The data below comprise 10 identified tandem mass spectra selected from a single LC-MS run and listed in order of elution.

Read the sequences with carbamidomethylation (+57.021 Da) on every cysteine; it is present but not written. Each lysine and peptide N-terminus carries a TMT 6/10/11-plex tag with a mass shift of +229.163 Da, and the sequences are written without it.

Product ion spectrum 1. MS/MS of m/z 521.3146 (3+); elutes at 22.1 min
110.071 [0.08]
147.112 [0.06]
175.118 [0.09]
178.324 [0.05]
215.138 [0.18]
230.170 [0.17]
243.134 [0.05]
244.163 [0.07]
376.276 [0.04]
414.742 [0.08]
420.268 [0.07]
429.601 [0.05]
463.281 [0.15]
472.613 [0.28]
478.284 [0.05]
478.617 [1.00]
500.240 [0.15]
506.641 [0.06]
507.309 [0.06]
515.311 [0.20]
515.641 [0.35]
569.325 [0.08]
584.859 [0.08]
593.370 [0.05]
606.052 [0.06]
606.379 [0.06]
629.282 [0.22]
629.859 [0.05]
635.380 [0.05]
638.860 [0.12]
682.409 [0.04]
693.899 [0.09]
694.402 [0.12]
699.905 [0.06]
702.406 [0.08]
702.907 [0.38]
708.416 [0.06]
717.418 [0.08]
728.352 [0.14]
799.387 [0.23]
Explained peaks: [(175.12, "y1"), (515.31, "b2"), (414.74, "b5++"), (593.37, "b6++"), (694.40, "b8++"), (717.42, "y4-NH3"), (569.33, "b3-NH3"), (682.41, "b4-NH3"), (584.86, "b6-NH3++"), (515.64, "prec-NH3+++"), (230.17, "tag ion")]
Match: REALEKAMR
Match confidence: confident, 98%

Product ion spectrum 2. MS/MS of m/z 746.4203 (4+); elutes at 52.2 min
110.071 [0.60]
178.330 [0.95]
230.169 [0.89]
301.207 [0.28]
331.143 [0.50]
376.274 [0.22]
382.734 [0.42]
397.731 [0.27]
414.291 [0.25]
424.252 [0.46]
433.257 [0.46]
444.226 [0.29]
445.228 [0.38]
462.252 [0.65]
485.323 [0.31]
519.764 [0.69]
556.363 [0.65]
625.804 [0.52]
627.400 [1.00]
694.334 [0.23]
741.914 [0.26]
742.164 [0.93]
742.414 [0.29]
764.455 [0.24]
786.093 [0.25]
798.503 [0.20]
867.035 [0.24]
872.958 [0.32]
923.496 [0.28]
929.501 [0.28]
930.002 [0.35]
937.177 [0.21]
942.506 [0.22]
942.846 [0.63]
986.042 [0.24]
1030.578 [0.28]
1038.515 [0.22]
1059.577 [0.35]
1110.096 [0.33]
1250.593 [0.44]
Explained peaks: [(397.73, "y4++"), (923.50, "y5"), (462.25, "y5++"), (1038.52, "y6"), (519.76, "y6++"), (1250.59, "y8"), (625.80, "y8++"), (694.33, "y9++"), (872.96, "y10++"), (929.50, "y11++"), (986.04, "y12++"), (1059.58, "y13++"), (1110.10, "y14++"), (786.09, "y15+++"), (301.21, "b1"), (414.29, "b2"), (485.32, "b3"), (556.36, "b4"), (627.40, "b5"), (764.46, "b6"), (382.73, "b6++"), (433.26, "b7++"), (798.50, "b11++"), (867.04, "b12++"), (1030.58, "b15++"), (424.25, "b7-H2O++"), (741.91, "prec-H2O++++"), (742.16, "prec-NH3++++"), (110.07, "imm H"), (230.17, "tag ion"), (742.41, "prec-NH3++++ 13C"), (930.00, "y11++ 13C")]
Match: AIAAAHTFLLKHPDDEMMKR
Match confidence: confident, 99%

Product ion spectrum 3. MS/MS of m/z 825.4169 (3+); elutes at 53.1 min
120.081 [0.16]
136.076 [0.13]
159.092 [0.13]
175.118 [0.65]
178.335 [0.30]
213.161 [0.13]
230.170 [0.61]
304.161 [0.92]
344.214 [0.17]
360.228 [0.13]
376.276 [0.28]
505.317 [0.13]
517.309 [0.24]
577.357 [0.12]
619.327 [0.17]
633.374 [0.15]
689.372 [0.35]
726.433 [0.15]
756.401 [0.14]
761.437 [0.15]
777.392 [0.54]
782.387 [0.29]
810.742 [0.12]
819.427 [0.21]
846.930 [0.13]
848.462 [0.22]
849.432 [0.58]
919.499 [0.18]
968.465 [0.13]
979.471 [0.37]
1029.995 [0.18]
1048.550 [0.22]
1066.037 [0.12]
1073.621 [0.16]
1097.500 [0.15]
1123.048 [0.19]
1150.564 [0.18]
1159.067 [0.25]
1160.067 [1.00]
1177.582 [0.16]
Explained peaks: [(175.12, "y1"), (517.31, "y4"), (777.39, "y6"), (689.37, "y10++"), (846.93, "y12++"), (344.21, "b1"), (619.33, "b4"), (782.39, "b5"), (968.47, "b6"), (1097.50, "b7"), (756.40, "b9++"), (849.43, "b11++"), (979.47, "b13++"), (1030.00, "b14++"), (1150.56, "b16++"), (136.08, "imm Y"), (159.09, "imm W"), (230.17, "tag ion")]
Match: NSSTYWEGKADMETLQR
Match confidence: confident, 99%

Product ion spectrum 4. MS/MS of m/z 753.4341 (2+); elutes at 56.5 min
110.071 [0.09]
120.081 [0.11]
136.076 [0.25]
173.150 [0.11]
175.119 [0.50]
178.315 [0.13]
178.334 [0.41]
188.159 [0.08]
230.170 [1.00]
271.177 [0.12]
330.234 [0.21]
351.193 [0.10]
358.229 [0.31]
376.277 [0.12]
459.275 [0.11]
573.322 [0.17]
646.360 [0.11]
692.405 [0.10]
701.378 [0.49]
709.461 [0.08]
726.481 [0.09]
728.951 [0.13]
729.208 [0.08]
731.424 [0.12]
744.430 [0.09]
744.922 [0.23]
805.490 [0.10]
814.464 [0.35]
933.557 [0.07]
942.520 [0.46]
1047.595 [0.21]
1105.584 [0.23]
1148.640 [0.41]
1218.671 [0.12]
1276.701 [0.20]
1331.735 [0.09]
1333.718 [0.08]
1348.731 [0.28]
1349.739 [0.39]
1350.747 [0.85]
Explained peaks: [(175.12, "y1"), (692.41, "y5"), (805.49, "y6"), (933.56, "y7"), (1047.60, "y8"), (1148.64, "y9"), (358.23, "b1"), (459.28, "b2"), (573.32, "b3"), (701.38, "b4"), (814.46, "b5"), (942.52, "b6"), (1105.58, "b7"), (1218.67, "b8"), (1331.74, "b9"), (271.18, "y2-NH3"), (330.23, "a1"), (744.43, "prec-H2O++"), (744.92, "prec-NH3++"), (136.08, "imm Y"), (230.17, "tag ion")]
Match: QTNQLQYLLR
Match confidence: confident, 99%

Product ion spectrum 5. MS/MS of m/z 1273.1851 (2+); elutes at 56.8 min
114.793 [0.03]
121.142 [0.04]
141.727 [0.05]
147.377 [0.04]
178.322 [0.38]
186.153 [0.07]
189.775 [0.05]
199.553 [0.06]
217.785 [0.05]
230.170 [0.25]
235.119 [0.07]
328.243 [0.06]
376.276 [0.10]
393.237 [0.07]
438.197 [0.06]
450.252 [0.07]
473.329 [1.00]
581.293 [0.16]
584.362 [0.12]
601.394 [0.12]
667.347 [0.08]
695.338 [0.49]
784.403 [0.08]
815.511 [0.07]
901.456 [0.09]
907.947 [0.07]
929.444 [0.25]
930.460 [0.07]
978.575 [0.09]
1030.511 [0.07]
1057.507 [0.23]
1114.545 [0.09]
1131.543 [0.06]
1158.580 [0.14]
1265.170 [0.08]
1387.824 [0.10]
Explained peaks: [(376.28, "y1"), (473.33, "y2"), (601.39, "y3"), (815.51, "y5"), (978.58, "y6"), (1387.82, "y10"), (393.24, "b1"), (450.25, "b2"), (581.29, "b3"), (695.34, "b4"), (929.44, "b6"), (1057.51, "b7"), (784.40, "b12++"), (584.36, "y3-NH3"), (907.95, "b14-NH3++"), (667.35, "a4"), (901.46, "a6"), (235.12, "internal PH"), (230.17, "tag ion")]
Match: YGMNPHQTPAQLYTLQPK
Match confidence: confident, 99%

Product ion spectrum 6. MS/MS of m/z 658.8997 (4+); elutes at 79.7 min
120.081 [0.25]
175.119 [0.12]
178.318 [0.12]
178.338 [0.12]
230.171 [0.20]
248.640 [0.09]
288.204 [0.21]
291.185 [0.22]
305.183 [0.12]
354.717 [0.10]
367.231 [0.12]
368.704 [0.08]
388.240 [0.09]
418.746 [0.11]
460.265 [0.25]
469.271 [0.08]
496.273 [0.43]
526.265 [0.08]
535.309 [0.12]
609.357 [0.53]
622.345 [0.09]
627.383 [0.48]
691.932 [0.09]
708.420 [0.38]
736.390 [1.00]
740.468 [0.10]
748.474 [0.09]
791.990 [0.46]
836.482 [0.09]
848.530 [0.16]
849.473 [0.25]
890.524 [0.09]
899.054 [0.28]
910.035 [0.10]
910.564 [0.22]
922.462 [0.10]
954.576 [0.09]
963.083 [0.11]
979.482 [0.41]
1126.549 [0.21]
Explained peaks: [(175.12, "y1"), (288.20, "y2"), (627.38, "y5"), (740.47, "y6"), (910.56, "y8"), (691.93, "y10++"), (748.47, "y11++"), (791.99, "y12++"), (848.53, "y13++"), (899.05, "y14++"), (963.08, "y15++"), (367.23, "b1"), (496.27, "b2"), (248.64, "b2++"), (609.36, "b3"), (305.18, "b3++"), (708.42, "b4"), (354.72, "b4++"), (836.48, "b5"), (418.75, "b5++"), (469.27, "b6++"), (890.52, "b12++"), (954.58, "y15-NH3++"), (460.27, "b6-H2O++"), (230.17, "tag ion")]
Match: HEIVQTLSLKDGLIPLEIR
Match confidence: confident, 99%

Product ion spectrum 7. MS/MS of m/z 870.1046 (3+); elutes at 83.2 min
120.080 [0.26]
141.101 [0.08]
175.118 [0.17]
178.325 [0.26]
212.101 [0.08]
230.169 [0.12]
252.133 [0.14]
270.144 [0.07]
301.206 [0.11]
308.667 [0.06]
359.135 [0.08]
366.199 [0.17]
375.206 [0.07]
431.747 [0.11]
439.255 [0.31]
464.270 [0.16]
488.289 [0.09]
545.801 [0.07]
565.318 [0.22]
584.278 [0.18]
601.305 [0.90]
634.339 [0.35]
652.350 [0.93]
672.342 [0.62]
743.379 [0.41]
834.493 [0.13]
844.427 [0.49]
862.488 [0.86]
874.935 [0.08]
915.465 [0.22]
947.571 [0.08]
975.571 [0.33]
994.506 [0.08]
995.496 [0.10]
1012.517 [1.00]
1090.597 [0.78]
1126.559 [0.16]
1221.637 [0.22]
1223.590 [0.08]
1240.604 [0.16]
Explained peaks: [(175.12, "y1"), (601.31, "y5"), (672.34, "y6"), (743.38, "y7"), (844.43, "y8"), (915.47, "y9"), (1012.52, "y10"), (1126.56, "y11"), (1240.60, "y12"), (301.21, "b1"), (464.27, "b2"), (565.32, "b3"), (652.35, "b4"), (862.49, "b6"), (975.57, "b7"), (1090.60, "b8"), (1221.64, "b9"), (584.28, "y5-NH3"), (994.51, "y10-H2O"), (995.50, "y10-NH3"), (634.34, "b4-H2O"), (834.49, "a6"), (947.57, "a7"), (212.10, "internal NP"), (252.13, "internal PAT-H2O"), (270.14, "internal PAT"), (439.26, "internal PLID"), (120.08, "imm F"), (230.17, "tag ion")]
Match: AYTSPLIDMFNNPATAAPNSQR
Match confidence: confident, 99%

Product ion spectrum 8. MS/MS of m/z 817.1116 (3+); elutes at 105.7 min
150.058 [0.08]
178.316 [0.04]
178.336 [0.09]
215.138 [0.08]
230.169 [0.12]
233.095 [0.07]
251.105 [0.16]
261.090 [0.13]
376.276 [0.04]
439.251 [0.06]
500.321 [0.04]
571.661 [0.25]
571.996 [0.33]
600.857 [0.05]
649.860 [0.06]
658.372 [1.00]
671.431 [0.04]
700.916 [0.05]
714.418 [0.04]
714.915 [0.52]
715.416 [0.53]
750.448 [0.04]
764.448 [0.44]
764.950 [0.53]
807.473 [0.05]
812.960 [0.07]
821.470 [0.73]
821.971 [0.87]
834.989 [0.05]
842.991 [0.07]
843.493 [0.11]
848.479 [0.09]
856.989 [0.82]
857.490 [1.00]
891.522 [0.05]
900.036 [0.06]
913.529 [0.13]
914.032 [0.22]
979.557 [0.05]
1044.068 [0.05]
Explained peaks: [(150.06, "y1"), (251.11, "y2"), (500.32, "b5++"), (600.86, "b7++"), (658.37, "b8++"), (714.92, "b9++"), (764.45, "b10++"), (821.47, "b11++"), (856.99, "b12++"), (913.53, "b13++"), (233.10, "y2-H2O"), (649.86, "b8-NH3++"), (812.96, "b11-NH3++"), (848.48, "b12-NH3++"), (215.14, "internal LT"), (261.09, "internal ME"), (230.17, "tag ion"), (715.42, "b9++ 13C"), (764.95, "b10++ 13C"), (821.97, "b11++ 13C"), (857.49, "b12++ 13C"), (914.03, "b13++ 13C")]
Match: ALKNNSNDIVNAIMELTM
Match confidence: confident, 99%

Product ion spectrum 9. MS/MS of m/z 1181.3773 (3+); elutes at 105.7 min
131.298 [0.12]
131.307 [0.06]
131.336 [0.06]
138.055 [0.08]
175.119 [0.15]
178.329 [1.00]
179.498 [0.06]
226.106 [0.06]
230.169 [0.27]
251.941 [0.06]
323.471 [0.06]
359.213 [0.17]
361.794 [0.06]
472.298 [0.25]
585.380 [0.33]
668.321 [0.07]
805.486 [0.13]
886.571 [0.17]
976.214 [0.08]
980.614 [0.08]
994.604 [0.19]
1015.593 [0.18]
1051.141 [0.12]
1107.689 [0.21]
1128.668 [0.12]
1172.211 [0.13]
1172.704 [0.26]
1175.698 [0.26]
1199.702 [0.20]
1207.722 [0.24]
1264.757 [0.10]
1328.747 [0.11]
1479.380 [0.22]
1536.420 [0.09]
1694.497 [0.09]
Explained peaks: [(175.12, "y1"), (1015.59, "y9"), (1128.67, "y10"), (1199.70, "y11"), (1328.75, "y12"), (1479.38, "y22++"), (359.21, "b1"), (472.30, "b2"), (585.38, "b3"), (886.57, "b9++"), (994.60, "b11++"), (1051.14, "b12++"), (1107.69, "b13++"), (1172.21, "b14++"), (1207.72, "b15++"), (1175.70, "prec-NH3+++"), (230.17, "tag ion"), (1172.70, "b14++ 13C")]
Match: ELLPVKKFESEILEAISQNSVVIIR
Match confidence: probable, 90%

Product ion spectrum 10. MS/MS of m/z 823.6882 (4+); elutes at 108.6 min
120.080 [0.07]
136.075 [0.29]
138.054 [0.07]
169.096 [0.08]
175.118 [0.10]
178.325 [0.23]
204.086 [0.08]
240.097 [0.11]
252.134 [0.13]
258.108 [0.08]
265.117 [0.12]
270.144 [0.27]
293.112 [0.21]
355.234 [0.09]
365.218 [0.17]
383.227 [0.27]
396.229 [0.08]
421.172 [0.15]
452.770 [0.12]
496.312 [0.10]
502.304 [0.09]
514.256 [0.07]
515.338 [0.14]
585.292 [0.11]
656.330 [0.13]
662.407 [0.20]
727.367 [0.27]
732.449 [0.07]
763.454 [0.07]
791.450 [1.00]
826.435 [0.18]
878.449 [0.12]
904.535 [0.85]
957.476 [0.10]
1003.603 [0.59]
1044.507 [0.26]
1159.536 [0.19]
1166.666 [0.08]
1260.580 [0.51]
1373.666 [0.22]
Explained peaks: [(175.12, "y1"), (514.26, "y4"), (585.29, "y5"), (656.33, "y6"), (727.37, "y7"), (826.44, "y8"), (957.48, "y9"), (1044.51, "y10"), (1159.54, "y11"), (1260.58, "y12"), (1373.67, "y13"), (878.45, "y17++"), (515.34, "b3"), (662.41, "b4"), (791.45, "b5"), (904.54, "b6"), (1003.60, "b7"), (1166.67, "b8"), (763.45, "a5"), (169.10, "internal PA"), (240.10, "internal EQ-H2O"), (252.13, "internal PAT-H2O"), (258.11, "internal EQ"), (265.12, "internal YE-CO"), (270.14, "internal PAT"), (293.11, "internal YE"), (383.23, "internal IPAT"), (421.17, "internal YEQ"), (496.31, "internal PATLI"), (120.08, "imm F"), (136.08, "imm Y")]
Match: LTAFELVYEQIPATLITDSMVAAAMAHR
Match confidence: confident, 99%

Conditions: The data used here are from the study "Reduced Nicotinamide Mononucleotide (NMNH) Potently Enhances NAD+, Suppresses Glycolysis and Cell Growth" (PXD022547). The sample derives from Homo sapiens. The sample: material: cultured cells. The protease used was trypsin. Spectra were recorded on Orbitrap Fusion Lumos using HCD fragmentation.